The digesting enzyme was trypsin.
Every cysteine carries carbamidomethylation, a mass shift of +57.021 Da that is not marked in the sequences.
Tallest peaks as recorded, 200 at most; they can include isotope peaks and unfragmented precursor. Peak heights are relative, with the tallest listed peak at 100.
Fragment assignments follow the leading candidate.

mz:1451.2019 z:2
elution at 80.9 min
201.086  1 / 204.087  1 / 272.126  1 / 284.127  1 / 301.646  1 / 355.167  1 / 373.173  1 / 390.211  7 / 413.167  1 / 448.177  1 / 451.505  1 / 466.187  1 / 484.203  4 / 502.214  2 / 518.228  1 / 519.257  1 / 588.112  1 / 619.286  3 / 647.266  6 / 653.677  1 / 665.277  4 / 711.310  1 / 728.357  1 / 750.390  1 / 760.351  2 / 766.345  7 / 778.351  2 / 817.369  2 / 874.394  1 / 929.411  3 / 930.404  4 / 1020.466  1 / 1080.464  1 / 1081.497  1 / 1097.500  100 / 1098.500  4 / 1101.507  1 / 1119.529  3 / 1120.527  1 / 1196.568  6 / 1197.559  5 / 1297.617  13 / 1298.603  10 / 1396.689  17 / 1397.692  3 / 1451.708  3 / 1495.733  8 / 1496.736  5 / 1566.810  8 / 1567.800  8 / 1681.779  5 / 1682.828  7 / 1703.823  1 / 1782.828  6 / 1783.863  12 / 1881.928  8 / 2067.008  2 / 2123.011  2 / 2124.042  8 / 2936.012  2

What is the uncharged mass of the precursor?
Result 2900.389 Da; calc: (m/z − 1.00728) × 2.

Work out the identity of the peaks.
- 390.211: y3+
- 619.286: y5+
- 766.345: y6+
- 929.411: y7+
- 1097.500: y9+
- 1196.568: y10+
- 1297.617: y11+
- 1396.689: y12+
- 1495.733: y13+
- 1566.810: y14+
- 1881.928: y17+
- 2067.008: y19+
- 2124.042: y20+
- 502.214: b5+
- 665.277: b6+
- 778.351: b7+
- 1020.466: b10+
- 1119.529: b11+
- 1080.464: y9-NH3+
- 284.127: b3-H2O+
- 413.167: b4-H2O+
- 484.203: b5-H2O+
- 647.266: b6-H2O+
- 760.351: b7-H2O+
- 817.369: b8-H2O+
- 874.394: b9-H2O+
- 1101.507: b11-H2O+
- 201.086: AE internal
- 272.126: AEA internal
- 373.173: TAEA internal
- 1098.500: y9+ iso1
- 1120.527: b11+ iso1
- 1397.692: y12+ iso1
- 1496.736: y13+ iso1
- 1567.800: y14+ iso1

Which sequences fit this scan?
* ETAEAYLGGQVTN(+0.98)AVVTVPAYFNDSQR, 0.98

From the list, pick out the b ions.
b5, b6, b7, b10 and b11.

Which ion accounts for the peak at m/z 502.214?
For m/z 502.214, the assignment is b5+: the first 5 residues (ETAEA), charge 1+.